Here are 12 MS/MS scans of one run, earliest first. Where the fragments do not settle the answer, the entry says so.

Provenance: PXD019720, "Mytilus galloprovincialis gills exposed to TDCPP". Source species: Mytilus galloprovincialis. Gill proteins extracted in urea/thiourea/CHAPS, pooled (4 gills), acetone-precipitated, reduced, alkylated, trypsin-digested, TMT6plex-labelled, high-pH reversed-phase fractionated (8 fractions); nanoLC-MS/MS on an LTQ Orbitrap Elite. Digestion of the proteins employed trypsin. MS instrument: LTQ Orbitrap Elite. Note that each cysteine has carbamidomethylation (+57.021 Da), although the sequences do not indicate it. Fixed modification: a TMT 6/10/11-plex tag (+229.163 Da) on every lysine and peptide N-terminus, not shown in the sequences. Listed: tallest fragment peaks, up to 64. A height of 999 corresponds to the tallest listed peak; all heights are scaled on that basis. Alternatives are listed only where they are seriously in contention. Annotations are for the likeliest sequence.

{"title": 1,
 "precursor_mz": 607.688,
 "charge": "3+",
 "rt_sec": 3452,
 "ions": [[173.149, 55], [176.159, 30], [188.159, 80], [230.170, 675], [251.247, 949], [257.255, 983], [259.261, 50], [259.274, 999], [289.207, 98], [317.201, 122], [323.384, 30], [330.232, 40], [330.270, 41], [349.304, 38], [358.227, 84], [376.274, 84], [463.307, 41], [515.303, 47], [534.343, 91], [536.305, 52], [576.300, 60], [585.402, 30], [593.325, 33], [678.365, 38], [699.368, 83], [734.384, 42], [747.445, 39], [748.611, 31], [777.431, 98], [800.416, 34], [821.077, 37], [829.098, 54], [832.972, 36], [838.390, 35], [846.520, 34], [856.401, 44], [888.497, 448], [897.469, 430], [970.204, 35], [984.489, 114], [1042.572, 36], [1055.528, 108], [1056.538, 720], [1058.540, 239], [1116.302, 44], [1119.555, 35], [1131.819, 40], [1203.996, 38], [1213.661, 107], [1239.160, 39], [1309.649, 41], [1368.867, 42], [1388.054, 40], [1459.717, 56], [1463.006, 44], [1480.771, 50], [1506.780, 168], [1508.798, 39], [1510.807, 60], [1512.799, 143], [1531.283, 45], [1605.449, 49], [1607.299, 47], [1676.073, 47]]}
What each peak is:
ion	m/z
y1	376.274
y2	463.307
y3	534.343
y6	888.497
b1	358.227
b3	576.300
a1	330.232
tag ion	230.170
Proposed peptide: QSMKPQEASK
Conf.: fairly confident
Competing matches: n/a
Share of listed intensity explained: 18% | Bond coverage: 6 of 9 | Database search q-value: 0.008 | Species: Mytilus galloprovincialis | Observed mass: 1820.042 Da

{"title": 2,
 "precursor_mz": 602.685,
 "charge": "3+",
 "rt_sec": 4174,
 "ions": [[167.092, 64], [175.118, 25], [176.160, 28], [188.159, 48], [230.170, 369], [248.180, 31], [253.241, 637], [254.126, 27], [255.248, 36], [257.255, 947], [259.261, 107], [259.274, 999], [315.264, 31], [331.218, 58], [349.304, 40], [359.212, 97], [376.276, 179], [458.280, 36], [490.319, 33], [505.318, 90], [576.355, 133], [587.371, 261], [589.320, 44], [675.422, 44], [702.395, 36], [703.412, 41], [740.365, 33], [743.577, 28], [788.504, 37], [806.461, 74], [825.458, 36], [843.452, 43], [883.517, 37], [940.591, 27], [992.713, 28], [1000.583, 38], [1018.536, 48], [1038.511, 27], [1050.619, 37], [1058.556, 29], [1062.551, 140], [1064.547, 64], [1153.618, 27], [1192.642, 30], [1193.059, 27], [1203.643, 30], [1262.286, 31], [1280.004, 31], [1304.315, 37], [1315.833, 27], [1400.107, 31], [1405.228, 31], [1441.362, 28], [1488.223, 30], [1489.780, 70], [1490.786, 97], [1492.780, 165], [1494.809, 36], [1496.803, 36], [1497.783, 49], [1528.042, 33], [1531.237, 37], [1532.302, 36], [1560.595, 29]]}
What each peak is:
ion	m/z
y1	376.276
y2	505.318
y3	576.355
y4	675.422
y5	806.461
y7	1018.536
b3	788.504
b5	1000.583
tag ion	230.170
Proposed peptide: KSNPDMVAEK
Conf.: fairly confident
Competing matches: n/a
Share of listed intensity explained: 17% | Bond coverage: 6 of 9 | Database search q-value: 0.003 | Species: Mytilus galloprovincialis | Observed mass: 1805.033 Da

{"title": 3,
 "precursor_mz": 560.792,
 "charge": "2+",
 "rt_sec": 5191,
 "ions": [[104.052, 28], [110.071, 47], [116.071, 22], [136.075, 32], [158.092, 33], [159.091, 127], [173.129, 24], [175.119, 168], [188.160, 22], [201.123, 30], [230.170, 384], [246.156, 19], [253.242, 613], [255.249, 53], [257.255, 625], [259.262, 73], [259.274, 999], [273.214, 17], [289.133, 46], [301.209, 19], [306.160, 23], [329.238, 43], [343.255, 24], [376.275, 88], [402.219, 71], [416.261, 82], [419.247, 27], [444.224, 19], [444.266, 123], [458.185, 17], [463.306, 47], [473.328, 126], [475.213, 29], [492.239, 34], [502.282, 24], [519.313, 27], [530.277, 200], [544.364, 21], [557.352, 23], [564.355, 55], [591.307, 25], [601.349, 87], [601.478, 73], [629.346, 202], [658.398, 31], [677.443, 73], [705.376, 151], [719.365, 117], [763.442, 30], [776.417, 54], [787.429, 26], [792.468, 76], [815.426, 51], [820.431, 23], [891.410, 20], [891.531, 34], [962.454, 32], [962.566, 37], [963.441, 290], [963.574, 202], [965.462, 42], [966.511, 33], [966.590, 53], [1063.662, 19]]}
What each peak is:
ion	m/z
y1	175.119
y2	306.160
y3	492.239
y4	591.307
y5	719.365
b2	402.219
b3	530.277
b4	629.346
b5	815.426
y1-NH3	158.092
y2-NH3	289.133
y3-NH3	475.213
a3	502.282
a4	601.349
a5	787.429
Imm-M	104.052
Imm-W	159.091
tag ion	230.170
Proposed peptide: GDQVWMR
Conf.: confident
Competing matches: n/a
Share of listed intensity explained: 27% | Bond coverage: 5 of 6 | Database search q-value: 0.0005 | Observed mass: 1119.569 Da
Probable co-eluting peptide: AAFADAVAR (2+, m/z 560.82): y2 246.156, y4 416.261, b3 519.313, b5 705.376, b6 776.417, y8 820.431

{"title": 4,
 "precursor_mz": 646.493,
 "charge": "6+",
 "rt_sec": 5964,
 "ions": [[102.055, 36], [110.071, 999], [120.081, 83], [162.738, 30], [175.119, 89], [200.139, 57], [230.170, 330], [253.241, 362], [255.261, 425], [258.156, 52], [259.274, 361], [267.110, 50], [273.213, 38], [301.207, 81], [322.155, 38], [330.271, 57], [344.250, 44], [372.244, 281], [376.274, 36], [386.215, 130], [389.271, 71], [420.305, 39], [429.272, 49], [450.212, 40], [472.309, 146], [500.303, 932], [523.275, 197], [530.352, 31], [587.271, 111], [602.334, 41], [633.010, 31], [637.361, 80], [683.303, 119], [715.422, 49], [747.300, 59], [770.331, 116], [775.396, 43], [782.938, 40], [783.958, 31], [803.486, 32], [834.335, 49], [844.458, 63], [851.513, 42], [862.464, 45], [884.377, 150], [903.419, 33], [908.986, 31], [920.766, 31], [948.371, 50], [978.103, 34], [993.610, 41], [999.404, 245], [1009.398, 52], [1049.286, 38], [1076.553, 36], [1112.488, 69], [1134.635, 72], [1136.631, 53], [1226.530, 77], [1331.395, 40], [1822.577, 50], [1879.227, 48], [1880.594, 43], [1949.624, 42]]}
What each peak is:
ion	m/z
y1	175.119
y2	322.155
y3	450.212
y4	587.271
y5	747.300
y6	834.335
y7	948.371
b1	301.207
b2	372.244
b3	500.303
b4	637.361
y2-CH4SO	258.156
y3-CH4SO	386.215
y4-CH4SO	523.275
y5-CH4SO	683.303
y6-CH4SO	770.331
y7-CH4SO	884.377
y8-CH4SO	999.404
y9-CH4SO	1112.488
y10-CH4SO	1226.530
b6-NH3	862.464
a1	273.213
a2	344.250
a3	472.309
internal HE	267.110
internal EKD	602.334
internal LEKD	715.422
Imm-E	102.055
Imm-H	110.071
Imm-F	120.081
tag ion	230.170
Proposed peptide: AAQHELEKDEGDKFNALNLDNSCHQM[Oxidation]R
Conf.: fairly confident
Competing matches: n/a
Share of listed intensity explained: 66% | Bond coverage: 11 of 26 | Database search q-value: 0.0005 | Species: Mytilus galloprovincialis | Observed mass: 3872.914 Da

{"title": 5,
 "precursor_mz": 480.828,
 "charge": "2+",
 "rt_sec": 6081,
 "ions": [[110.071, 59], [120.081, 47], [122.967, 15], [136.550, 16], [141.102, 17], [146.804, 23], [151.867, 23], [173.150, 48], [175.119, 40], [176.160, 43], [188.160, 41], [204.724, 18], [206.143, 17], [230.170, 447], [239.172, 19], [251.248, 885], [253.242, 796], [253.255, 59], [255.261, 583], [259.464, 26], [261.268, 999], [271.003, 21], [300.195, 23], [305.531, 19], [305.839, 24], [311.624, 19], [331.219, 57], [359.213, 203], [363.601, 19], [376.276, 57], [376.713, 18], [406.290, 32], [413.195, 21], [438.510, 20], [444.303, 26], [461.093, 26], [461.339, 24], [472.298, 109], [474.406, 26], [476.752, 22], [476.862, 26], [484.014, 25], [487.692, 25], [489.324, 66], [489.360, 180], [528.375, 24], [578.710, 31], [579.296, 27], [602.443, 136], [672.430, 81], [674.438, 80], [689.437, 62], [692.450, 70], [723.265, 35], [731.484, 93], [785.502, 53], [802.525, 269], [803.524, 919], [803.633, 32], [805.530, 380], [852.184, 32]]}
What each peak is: none
Proposed peptide: unassigned
Observed mass: 959.641 Da

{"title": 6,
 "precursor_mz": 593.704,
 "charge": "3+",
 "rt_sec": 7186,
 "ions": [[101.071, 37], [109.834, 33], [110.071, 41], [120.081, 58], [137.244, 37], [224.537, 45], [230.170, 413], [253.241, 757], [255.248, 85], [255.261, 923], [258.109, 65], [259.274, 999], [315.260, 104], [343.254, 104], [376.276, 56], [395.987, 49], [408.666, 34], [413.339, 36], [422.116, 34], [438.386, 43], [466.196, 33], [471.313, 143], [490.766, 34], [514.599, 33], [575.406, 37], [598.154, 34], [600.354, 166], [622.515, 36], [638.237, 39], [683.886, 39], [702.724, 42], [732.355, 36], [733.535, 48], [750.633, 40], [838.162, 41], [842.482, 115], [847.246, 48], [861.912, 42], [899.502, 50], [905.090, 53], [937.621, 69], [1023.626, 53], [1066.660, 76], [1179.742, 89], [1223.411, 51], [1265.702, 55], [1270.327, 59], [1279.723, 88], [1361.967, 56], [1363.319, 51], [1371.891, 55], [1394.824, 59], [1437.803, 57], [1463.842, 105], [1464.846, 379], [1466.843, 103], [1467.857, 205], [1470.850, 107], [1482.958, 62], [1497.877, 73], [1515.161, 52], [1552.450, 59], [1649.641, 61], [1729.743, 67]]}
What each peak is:
ion	m/z
y1	376.276
y2	733.535
y4	937.621
y5	1066.660
y6	1179.742
b1	343.254
b2	471.313
b3	600.354
b5	842.482
b6	899.502
a1	315.260
Imm-Q	101.071
Imm-F	120.081
tag ion	230.170
Proposed peptide: IQEIEGFKK
Conf.: confident
Competing matches: n/a
Share of listed intensity explained: 21% | Bond coverage: 8 of 8 | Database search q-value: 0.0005 | Observed mass: 1778.090 Da

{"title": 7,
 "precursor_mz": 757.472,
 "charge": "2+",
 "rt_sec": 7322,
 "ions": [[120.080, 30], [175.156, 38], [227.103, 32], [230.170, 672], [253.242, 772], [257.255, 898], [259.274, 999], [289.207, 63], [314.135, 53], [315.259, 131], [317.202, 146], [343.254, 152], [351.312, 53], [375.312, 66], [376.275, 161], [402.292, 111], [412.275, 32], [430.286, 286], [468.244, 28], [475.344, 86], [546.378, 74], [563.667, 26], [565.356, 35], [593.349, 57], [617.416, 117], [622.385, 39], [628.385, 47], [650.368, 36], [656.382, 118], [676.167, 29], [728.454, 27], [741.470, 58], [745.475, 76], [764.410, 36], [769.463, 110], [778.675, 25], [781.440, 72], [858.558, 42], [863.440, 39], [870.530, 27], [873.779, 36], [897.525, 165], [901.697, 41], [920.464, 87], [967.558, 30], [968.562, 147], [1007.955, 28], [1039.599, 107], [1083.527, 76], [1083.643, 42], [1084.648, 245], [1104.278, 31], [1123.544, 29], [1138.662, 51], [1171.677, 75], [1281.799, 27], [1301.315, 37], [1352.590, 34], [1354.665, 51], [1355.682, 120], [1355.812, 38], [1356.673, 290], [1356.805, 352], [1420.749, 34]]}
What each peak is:
ion	m/z
y1	376.275
y2	475.344
y3	546.378
y4	617.416
y5	745.475
y6	858.558
y8	1084.648
y9	1171.677
b1	343.254
b2	430.286
b4	656.382
b5	769.463
b6	897.525
b7	968.562
b8	1039.599
b9	1138.662
y5-NH3	728.454
b2-H2O	412.275
a1	315.259
a2	402.292
a4	628.385
a5	741.470
internal SPE	314.135
internal PELQ	468.244
tag ion	230.170
Proposed peptide: LSPELQAAVK
Conf.: confident
Competing matches: n/a
Share of listed intensity explained: 39% | Bond coverage: 8 of 9 | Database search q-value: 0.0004 | Species: Mytilus galloprovincialis | Observed mass: 1512.929 Da

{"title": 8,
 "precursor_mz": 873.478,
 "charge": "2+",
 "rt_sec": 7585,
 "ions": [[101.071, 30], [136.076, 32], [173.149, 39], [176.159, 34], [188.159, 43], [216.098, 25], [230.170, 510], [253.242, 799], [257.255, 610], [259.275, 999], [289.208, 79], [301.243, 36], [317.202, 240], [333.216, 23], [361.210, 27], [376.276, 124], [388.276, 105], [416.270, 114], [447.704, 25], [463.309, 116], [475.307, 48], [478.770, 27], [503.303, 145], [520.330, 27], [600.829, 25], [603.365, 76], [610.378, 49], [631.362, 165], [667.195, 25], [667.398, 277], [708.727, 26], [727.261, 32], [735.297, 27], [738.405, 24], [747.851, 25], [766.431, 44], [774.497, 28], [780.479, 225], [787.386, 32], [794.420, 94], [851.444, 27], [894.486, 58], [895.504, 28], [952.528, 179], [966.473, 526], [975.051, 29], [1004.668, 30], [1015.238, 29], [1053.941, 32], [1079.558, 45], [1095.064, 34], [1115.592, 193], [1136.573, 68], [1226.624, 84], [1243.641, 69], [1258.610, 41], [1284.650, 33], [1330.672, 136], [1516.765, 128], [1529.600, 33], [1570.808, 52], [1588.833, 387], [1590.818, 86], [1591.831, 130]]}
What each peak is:
ion	m/z
y1	376.276
y2	463.309
y3	610.378
y4	667.398
y5	780.479
y6	895.504
y7	952.528
y8	1115.592
y9	1243.641
y10	1330.672
b1	317.202
b2	416.270
b3	503.303
b4	631.362
b5	794.420
b6	851.444
b7	966.473
b8	1079.558
b9	1136.573
y9-NH3	1226.624
a1	289.208
a2	388.276
a3	475.307
a4	603.365
a5	766.431
internal SQ	216.098
Imm-Q	101.071
Imm-Y	136.076
tag ion	230.170
Proposed peptide: SVSQYGDIGFSK
Conf.: confident
Competing matches: n/a
Share of listed intensity explained: 49% | Bond coverage: 11 of 11 | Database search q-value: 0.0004 | Species: Mytilus galloprovincialis | Observed mass: 1744.941 Da

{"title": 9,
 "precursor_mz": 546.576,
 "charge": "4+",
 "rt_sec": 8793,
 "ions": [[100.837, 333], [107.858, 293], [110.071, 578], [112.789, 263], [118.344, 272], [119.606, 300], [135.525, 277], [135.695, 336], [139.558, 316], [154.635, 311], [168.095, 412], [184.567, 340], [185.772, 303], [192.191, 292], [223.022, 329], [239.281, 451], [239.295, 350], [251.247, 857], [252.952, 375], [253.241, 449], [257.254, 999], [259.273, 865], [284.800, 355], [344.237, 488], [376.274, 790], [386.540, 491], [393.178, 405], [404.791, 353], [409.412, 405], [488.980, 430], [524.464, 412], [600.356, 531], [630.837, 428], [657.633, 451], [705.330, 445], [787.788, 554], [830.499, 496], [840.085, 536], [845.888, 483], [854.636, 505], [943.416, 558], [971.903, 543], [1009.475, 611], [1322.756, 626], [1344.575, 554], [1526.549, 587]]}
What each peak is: none
Proposed peptide: no confident match
Observed mass: 2182.275 Da

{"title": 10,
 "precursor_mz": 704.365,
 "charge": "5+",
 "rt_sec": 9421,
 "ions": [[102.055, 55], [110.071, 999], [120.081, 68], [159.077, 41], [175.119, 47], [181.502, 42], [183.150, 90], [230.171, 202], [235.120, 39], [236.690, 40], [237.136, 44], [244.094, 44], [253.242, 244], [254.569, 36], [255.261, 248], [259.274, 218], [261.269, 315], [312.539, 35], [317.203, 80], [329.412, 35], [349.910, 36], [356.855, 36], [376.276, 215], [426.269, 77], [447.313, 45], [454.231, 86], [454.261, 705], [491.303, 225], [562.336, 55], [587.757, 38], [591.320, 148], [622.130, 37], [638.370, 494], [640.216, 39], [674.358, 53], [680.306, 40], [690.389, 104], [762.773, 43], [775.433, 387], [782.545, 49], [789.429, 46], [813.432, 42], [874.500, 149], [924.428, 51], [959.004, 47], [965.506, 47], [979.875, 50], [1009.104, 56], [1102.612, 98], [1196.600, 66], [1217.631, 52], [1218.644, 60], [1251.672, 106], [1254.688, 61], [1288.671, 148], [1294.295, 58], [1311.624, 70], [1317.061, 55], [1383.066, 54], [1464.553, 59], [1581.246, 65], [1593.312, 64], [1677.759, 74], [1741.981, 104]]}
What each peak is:
ion	m/z
y1	376.276
y2	491.303
y3	638.370
y4	775.433
y5	874.500
y7	1102.612
y8	1217.631
y9	1288.671
b1	317.203
b2	454.261
b3	591.320
b4	690.389
b13-H2O^2	813.432
a2	426.269
internal SA	159.077
internal HP	235.120
internal HV	237.136
internal EN	244.094
internal PIEN	454.231
Imm-E	102.055
Imm-H	110.071
Imm-F	120.081
tag ion	230.171
y8 M+1	1218.644
Proposed peptide: SHHVAFSAELTHPIENMVADEVVHFDK
Conf.: fairly confident
Competing matches: n/a
Share of listed intensity explained: 61% | Bond coverage: 12 of 26 | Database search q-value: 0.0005 | Species: Mytilus galloprovincialis | Observed mass: 3516.789 Da

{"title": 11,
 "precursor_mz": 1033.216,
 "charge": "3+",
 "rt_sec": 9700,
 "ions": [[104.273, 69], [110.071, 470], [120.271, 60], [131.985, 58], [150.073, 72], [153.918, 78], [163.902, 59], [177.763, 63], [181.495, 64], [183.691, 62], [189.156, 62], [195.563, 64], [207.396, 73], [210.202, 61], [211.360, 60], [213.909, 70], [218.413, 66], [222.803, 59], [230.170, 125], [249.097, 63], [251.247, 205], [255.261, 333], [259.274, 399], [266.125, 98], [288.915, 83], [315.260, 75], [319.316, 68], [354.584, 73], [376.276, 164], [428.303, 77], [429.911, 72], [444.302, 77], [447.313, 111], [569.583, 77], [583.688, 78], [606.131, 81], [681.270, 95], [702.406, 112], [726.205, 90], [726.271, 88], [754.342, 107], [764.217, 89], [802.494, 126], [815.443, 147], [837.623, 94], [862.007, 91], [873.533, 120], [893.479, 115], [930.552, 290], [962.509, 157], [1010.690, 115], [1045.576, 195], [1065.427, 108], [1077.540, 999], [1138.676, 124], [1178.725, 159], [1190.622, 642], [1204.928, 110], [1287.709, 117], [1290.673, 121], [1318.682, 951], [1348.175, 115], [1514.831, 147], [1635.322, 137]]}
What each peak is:
ion	m/z
y1	376.276
y2	447.313
y6	802.494
y7	873.533
y8	930.552
y9	1045.576
y11	1287.709
y13	1514.831
b2	444.302
b5	815.443
b6	962.509
b7	1077.540
b8	1190.622
b9	1318.682
a1	315.260
internal QH	266.125
Imm-H	110.071
tag ion	230.170
Proposed peptide: LTQENFDLQHQVQELDGANAGLAK
Conf.: confident
Competing matches: n/a
Share of listed intensity explained: 52% | Bond coverage: 14 of 23 | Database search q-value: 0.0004 | Observed mass: 3096.626 Da

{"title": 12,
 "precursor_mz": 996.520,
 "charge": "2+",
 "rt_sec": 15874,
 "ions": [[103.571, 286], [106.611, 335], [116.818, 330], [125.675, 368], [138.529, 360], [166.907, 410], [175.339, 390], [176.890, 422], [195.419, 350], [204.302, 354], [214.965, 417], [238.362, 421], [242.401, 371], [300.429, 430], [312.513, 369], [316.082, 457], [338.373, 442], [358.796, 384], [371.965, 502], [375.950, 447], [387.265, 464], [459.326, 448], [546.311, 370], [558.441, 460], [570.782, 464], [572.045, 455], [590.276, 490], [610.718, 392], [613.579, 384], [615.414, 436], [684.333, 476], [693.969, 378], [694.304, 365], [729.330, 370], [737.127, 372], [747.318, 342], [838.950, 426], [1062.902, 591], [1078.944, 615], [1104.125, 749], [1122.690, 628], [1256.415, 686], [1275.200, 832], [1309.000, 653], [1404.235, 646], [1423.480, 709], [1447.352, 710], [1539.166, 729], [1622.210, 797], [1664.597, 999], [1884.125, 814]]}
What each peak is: none
Proposed peptide: no peptide assigned
Observed mass: 1991.025 Da